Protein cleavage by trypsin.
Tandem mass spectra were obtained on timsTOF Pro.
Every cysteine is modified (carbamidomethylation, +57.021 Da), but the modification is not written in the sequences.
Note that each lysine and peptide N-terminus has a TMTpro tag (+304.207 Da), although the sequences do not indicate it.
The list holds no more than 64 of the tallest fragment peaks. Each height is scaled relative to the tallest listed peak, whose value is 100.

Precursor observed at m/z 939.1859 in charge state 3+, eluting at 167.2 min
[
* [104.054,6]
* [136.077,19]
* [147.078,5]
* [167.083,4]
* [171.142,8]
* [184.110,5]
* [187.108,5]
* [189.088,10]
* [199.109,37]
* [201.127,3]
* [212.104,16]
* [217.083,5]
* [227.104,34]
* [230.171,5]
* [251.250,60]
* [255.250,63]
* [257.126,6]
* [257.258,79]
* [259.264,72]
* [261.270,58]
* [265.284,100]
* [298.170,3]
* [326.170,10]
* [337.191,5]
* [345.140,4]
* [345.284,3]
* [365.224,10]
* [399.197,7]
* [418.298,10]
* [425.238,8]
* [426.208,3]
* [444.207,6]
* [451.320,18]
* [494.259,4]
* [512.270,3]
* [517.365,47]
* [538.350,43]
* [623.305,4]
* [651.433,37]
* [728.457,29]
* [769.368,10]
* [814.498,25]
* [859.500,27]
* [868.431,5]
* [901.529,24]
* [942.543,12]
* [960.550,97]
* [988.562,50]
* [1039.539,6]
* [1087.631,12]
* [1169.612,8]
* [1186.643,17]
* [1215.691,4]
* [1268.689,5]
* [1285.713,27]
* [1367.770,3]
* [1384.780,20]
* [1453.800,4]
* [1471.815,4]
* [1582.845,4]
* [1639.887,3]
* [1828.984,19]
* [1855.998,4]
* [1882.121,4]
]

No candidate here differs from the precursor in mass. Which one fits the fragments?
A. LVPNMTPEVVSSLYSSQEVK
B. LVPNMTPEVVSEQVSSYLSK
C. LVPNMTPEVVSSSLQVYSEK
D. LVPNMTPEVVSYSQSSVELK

Candidate B.

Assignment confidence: 99%
Peak identities: b6 (960.550), y6 (988.562), b2 (517.365), y2 (538.350), int TP (199.109), y3 (651.433), int PE (227.104), b4 (728.457), b9 (1285.713), b5 (859.500), y4 (814.498), y5 (901.529), b10 (1384.780), Y immonium (136.077), y1 (451.320), b8 (1186.643), int PN (212.104), b6-H2O (942.543), y7 (1087.631), int PEV (326.170), int SE-CO (189.088), b1 (418.298), b8-NH3 (1169.612), int PEVV (425.238), M immonium (104.054), int VSEQ (444.207), int SE (217.083), b9-NH3 (1268.689), int VS (187.108), int SEQ (345.140), b12-H2O (1582.845), b11 (1471.815), b11-H2O (1453.800), y14 (1855.998), y8 (1215.691), int PEVVS (512.270)